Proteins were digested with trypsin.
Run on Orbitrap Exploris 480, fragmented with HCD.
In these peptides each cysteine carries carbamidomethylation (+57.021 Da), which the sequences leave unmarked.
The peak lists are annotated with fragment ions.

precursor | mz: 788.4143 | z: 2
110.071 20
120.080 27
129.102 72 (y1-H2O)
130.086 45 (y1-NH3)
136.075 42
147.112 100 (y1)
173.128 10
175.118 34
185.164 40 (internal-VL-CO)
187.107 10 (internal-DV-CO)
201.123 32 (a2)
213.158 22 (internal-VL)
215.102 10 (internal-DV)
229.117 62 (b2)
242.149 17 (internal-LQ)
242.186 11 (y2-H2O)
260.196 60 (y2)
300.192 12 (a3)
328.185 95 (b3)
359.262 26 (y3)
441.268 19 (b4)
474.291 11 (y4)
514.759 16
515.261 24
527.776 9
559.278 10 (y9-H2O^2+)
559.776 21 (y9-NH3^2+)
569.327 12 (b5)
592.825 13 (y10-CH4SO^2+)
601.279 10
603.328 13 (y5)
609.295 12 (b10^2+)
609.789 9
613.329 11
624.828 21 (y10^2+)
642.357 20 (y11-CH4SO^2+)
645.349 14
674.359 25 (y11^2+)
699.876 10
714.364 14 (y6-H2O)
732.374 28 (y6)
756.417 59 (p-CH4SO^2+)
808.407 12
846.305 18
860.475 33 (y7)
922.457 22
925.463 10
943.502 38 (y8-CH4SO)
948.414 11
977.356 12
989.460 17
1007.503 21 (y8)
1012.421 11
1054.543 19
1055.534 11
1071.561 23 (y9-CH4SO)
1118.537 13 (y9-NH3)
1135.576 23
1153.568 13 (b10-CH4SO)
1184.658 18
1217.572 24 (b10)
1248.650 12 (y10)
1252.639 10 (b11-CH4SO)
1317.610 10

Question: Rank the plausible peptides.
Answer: {"LDVLQM(ox)KEEDVLK": "confident"}

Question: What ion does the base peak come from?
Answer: The signal at m/z 147.112 is annotated y1: the last residue (K), charge 1+.

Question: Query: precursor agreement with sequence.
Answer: -5.4 ppm, based on a calculated m/z of 788.4186.

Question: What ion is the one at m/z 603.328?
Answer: Peak at m/z 603.328, assigned y5: the last 5 residues (EDVLK), charge 1+.

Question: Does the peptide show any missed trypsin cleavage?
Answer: Missed cleavage count: 1; located after K7.